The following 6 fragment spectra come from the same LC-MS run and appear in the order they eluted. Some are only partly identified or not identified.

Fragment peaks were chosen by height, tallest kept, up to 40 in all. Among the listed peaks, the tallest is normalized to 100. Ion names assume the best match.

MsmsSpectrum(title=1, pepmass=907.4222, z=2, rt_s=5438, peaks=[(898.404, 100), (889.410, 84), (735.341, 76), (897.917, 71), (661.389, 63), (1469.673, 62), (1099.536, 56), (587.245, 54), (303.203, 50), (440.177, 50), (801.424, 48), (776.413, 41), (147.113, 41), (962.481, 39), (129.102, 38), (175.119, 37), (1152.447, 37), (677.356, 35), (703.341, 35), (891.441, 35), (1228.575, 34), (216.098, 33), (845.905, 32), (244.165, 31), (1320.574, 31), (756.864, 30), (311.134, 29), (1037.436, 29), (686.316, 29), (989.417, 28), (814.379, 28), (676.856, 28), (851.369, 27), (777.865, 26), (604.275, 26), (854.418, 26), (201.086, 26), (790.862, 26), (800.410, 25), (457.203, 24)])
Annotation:
m/z 175.119: y1 +R
m/z 989.417: y8
m/z 1469.673: y13
m/z 735.341: y13^2
m/z 216.098: b2 +SQ
m/z 790.862: y14-17^2
m/z 897.917: parent-18^2
m/z 898.404: parent-17^2
Candidates, best first:
#1 SQQPQAAIEHEASTC[+57.0215]R picked at isotope +1 - 35%
Neutral mass: 1812.830 Da (M+1 peak)

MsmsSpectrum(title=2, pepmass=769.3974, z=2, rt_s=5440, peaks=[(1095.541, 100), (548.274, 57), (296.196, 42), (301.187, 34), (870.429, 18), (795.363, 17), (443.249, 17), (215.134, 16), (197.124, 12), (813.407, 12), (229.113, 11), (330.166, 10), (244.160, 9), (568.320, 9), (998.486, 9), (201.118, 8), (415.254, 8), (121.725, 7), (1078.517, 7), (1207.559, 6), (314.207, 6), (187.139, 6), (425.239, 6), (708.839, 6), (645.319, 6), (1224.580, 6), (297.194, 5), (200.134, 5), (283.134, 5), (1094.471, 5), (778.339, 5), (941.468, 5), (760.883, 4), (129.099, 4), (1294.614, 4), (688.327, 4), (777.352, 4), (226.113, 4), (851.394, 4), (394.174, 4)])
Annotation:
m/z 645.319: y5
m/z 813.407: y7 +PA
m/z 870.429: y8 +G
m/z 941.468: y9 +A
m/z 998.486: y10 +G
m/z 1095.541: y11 +P
m/z 548.274: y11^2
m/z 1224.580: y12 +E
m/z 314.207: b3 +LTV
m/z 443.249: b4 +E
m/z 1294.614: b13
m/z 1078.517: y11-17
m/z 1207.559: y12-17
m/z 296.196: b3-18
m/z 425.239: b4-18
m/z 415.254: a4
m/z 760.883: parent-17^2
m/z 330.166: internal TVE
Candidates, best first:
#1 LTVEPGAGPANTE[+57.0215]PK - 30%
#2 LTVEPGAGPANTEPK[+57.0215] - 30%
Neutral mass: 1536.780 Da

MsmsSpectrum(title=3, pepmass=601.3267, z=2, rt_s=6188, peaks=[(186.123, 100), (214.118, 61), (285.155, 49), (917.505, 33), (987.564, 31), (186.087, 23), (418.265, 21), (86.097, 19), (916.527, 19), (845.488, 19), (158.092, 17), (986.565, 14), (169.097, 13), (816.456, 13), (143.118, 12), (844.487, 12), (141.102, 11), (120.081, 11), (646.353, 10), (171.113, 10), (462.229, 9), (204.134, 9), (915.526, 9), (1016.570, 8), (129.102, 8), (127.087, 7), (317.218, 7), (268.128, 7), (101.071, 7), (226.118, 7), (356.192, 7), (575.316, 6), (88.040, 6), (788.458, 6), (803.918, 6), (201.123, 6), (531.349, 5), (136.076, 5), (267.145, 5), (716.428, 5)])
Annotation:
m/z 462.229: y5
m/z 575.316: y6 +L
m/z 646.353: y7 +A
m/z 816.456: y9 +GI
m/z 917.505: y10 +T
m/z 1016.570: y11 +V
m/z 186.087: b2 +NA
m/z 285.155: b3 +V
m/z 129.102: y1-18
m/z 267.145: b3-18
m/z 268.128: b3-17
m/z 158.092: a2
m/z 86.097: imm(L/I)
Candidates, best first:
#1 NAVTGIALGGSNK - 90%
Modified residues: none
Calculated monoisotopic mass: 1200.6463 Da
Precursor error: -6.2 ppm
Cleavages seen: 6 of 12
Neutral mass: 1200.639 Da
Stretches of unproven order: N1-A2, G5-I6, G9-K13

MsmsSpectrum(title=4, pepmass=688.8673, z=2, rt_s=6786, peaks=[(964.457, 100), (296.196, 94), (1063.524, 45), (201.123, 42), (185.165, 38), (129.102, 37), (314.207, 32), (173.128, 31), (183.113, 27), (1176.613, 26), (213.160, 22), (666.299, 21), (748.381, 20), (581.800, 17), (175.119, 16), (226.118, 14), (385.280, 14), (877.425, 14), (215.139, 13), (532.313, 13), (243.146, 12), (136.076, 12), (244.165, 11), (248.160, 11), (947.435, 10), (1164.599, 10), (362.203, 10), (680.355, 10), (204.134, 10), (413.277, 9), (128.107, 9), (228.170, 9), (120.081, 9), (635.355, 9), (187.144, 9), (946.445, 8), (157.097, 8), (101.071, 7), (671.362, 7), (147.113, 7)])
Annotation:
m/z 248.160: y2 +KT
m/z 362.203: y3 +N
m/z 532.313: y5 +GL
m/z 748.381: y7 +SE
m/z 877.425: y8 +E
m/z 964.457: y9 +S
m/z 1063.524: y10 +V
m/z 1176.613: y11 +L
m/z 201.123: b2 +VT
m/z 314.207: b3 +L
m/z 413.277: b4 +V
m/z 946.445: y9-18
m/z 947.435: y9-17
m/z 183.113: b2-18
m/z 296.196: b3-18
m/z 173.128: a2
m/z 385.280: a4
m/z 680.355: parent-17^2
m/z 185.165: internal LV-28
m/z 187.144: internal TL-28
m/z 213.160: internal LV
m/z 215.139: internal TL
m/z 243.146: internal NK
Candidates, best first:
#1 VTLVSESEGLNKT - 99%
Modified residues: none
Calculated monoisotopic mass: 1375.7195 Da
Precursor error: +0.4 ppm
Cleavages seen: 8 of 12
Neutral mass: 1375.720 Da
Stretches of unproven order: V1-T2, S7-E8, G9-L10, K12-T13

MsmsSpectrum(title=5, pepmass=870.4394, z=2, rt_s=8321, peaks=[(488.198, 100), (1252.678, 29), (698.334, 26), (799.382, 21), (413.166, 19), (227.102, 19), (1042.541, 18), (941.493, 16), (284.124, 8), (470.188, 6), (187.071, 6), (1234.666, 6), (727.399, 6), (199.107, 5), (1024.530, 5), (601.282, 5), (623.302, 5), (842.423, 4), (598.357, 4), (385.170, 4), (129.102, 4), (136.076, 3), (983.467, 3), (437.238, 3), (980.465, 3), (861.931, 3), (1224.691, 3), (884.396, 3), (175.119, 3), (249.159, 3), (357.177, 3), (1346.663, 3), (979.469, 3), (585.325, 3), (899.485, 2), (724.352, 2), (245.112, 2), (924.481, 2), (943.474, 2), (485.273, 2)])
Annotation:
m/z 488.198: y5
m/z 601.282: y6 +L
m/z 698.334: y7 +P
m/z 799.382: y8 +T
m/z 357.177: b3 +LNE
m/z 485.273: b4 +K
m/z 598.357: b5 +L
m/z 727.399: b6 +E
m/z 842.423: b7 +D
m/z 941.493: b8 +V
m/z 1042.541: b9 +T
m/z 1252.678: b11 +PL
m/z 187.071: y2-18
m/z 470.188: y5-18
m/z 1024.530: b9-18
m/z 1234.666: b11-18
m/z 861.931: parent-17^2
m/z 199.107: internal TP
m/z 227.102: internal PE
m/z 284.124: internal PEG
m/z 413.166: internal PEGE
m/z 437.238: internal PLPE
m/z 623.302: internal PLPEGE
Candidates, best first:
#1 LNEKLEDVTPLPEGEG - 99%
Modified residues: none
Calculated monoisotopic mass: 1738.8625 Da
Precursor error: +1.0 ppm
Cleavages seen: 9 of 15
Neutral mass: 1738.864 Da
Stretches of unproven order: L1-E3, P12-G16

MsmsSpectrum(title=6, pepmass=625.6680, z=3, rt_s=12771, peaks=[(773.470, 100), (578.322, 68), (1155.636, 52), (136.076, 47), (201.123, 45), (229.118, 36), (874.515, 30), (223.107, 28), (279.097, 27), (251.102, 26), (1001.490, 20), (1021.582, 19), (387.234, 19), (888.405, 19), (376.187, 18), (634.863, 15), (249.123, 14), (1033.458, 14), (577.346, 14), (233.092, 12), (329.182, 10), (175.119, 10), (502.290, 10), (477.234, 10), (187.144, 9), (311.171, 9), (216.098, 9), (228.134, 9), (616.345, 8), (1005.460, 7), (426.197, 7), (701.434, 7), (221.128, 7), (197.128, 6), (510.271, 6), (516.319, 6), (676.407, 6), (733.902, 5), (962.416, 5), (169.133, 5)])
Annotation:
m/z 175.119: y1 +R
m/z 701.434: y5
m/z 1155.636: y9
m/z 578.322: y9^2
m/z 634.863: y10^2 +L
m/z 279.097: b2 +YD
m/z 733.902: y12-17^2
m/z 251.102: a2
m/z 311.171: internal LNT-18
m/z 329.182: internal LNT
m/z 136.076: imm(Y)
Candidates, best first:
#1 YDLNTLPDELK[+57.0215]ELVR - 35%
Neutral mass: 1873.982 Da

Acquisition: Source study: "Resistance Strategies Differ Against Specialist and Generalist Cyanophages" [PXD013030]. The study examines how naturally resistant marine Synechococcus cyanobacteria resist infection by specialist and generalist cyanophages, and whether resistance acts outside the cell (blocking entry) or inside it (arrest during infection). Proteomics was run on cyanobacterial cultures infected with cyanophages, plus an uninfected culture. Sample details: organism: Synechococcus; treatment: cyanophage infection. Digestion protease: trypsin. MS instrument: Q Exactive | fragmentation: HCD.